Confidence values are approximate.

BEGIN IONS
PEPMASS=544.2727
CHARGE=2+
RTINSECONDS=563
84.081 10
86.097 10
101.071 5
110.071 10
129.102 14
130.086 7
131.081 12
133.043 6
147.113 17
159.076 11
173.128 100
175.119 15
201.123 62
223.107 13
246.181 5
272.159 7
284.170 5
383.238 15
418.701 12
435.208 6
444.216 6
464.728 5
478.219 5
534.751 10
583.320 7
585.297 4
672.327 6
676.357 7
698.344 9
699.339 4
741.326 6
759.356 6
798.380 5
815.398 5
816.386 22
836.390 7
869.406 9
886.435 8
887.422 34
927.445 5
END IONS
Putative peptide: SLAGSSSN[+0.9840]HVK
Probability: 98%
PTMs: deamidation on N8
Calculated monoisotopic mass: 1086.5306 Da
Mass error: +0.3 ppm
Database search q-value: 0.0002
Organism: Nasonia vitripennis
Neutral mass: 1086.531 Da
Order not shown by the fragments: S1-L2, S7-N8
Identified fragments:
a2	173.128
b2	201.123
y9	887.422
y8	816.386
y1	147.113
y3	383.238
y1-H2O	129.102
immonium K-NH3	84.081
immonium L/I	86.097
immonium H	110.071
y9-H2O	869.406
y1-NH3	130.086
b3	272.159
y6	672.327
y7	759.356
y9-H2O^2+	435.208
y9^2+	444.216
y8-H2O	798.380
y2	246.181
y5	585.297

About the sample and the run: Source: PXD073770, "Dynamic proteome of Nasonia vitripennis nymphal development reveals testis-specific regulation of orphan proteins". The sample under study is from Nasonia vitripennis. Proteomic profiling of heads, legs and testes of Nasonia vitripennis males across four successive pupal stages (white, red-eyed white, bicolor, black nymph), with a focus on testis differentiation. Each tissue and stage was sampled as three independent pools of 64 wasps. The peptides come from proteins digested with trypsin. Data were collected on Q Exactive HF.